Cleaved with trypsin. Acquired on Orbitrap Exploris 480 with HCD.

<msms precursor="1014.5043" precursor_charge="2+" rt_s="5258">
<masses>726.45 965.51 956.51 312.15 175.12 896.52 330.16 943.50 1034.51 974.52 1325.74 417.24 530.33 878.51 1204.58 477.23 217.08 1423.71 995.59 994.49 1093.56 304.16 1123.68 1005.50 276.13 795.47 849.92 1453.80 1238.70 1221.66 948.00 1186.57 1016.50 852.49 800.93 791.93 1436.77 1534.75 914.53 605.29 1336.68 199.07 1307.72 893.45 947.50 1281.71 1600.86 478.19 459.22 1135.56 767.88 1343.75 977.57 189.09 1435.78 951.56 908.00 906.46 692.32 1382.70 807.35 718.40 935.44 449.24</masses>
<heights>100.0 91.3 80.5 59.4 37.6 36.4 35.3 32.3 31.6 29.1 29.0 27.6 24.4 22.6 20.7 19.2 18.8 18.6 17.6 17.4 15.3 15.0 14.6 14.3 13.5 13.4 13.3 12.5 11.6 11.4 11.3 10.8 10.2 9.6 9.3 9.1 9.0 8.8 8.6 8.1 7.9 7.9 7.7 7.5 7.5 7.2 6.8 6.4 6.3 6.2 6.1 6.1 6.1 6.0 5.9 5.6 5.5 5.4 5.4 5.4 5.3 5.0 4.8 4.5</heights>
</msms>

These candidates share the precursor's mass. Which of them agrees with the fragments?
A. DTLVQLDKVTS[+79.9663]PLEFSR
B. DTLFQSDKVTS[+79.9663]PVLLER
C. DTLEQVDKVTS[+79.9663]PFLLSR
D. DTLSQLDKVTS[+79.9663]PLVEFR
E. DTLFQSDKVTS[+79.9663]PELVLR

B: DTLFQSDKVTS[+79.9663]PVLLER. b and y ions with a match: 5 for A, 22 for B, 5 for C, 5 for D and 19 for E.

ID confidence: secure, 99%
Annotated peaks: 726.45 [y6], 965.51 [precursor-H3PO4^2], 312.15 [b3-H2O], 175.12 [y1], 896.52 [y8-H3PO4], 330.16 [b3], 1034.51 [b9], 1325.74 [y12-H3PO4], 417.24 [y3], 530.33 [y4], 1204.58 [b11-H3PO4], 477.23 [b4], 217.08 [b2], 1423.71 [y12], 995.59 [y9-H3PO4], 994.49 [y8], 1093.56 [y9], 304.16 [y2], 1123.68 [y10-H3PO4], 1005.50 [precursor-H2O^2], 276.13 [internal-FQ], 795.47 [y7-H3PO4], 849.92 [y14^2], 1453.80 [y13-H3PO4], 1238.70 [y11-H3PO4], 1221.66 [y10], 1016.50 [b9-H2O], 800.93 [y14-H3PO4^2], 1534.75 [y13-NH3], 605.29 [b5], 1336.68 [y11], 199.07 [b2-H2O], 893.45 [y7], 1600.86 [y14-H3PO4], 478.19 [internal-FQSD], 459.22 [b4-H2O], 1135.56 [b10], 767.88 [y13-NH3^2], 189.09 [a2], 908.00 [y16-H3PO4^2], 906.46 [y15^2], 692.32 [b6], 807.35 [b7], 935.44 [b8], 449.24 [a4]